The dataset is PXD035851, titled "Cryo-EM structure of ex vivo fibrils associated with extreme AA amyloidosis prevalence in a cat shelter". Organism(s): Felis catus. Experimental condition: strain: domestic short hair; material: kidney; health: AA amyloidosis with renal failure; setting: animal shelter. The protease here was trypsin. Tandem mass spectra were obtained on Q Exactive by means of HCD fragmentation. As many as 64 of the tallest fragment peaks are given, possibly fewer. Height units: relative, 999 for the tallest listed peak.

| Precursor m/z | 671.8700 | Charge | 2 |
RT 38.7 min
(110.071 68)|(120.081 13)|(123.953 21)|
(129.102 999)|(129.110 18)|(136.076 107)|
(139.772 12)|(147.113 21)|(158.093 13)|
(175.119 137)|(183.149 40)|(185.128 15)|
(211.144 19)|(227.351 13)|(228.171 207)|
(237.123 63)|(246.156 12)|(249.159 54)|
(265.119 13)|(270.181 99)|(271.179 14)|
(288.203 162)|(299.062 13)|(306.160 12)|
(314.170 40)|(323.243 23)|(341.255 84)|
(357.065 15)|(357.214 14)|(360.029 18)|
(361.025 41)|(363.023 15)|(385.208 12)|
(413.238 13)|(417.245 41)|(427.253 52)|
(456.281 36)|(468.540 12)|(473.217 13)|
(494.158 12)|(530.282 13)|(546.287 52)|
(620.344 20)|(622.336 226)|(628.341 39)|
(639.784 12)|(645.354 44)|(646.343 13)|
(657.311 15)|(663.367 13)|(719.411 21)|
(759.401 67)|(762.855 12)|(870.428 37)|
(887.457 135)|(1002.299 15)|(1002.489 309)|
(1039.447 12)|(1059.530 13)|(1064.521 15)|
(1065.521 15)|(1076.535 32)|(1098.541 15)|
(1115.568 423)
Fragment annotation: 175.119: y1 | 288.203: y2 | 417.245: y3 | 546.287: y4 | 645.354: y5 | 759.401: y6 | 887.457: y7 | 1002.489: y8 | 1115.568: y9 | 622.336: y10++ | 228.171: b2 | 341.255: b3 | 456.281: b4 | 158.093: y1-NH3 | 271.179: y2-NH3 | 870.428: y7-NH3 | 1098.541: y9-NH3 | 211.144: b2-NH3 | 323.243: b3-H2O | 357.214: int KID
Sequences that fit:
1) VKIDQNVEELR: 99%
Modified residues: none; Bonds covered: 10 of 10; From protein: Apolipoprotein A-IV (APOA4, M3W955); Taxon: Felis catus; Residues the ladder does not order: none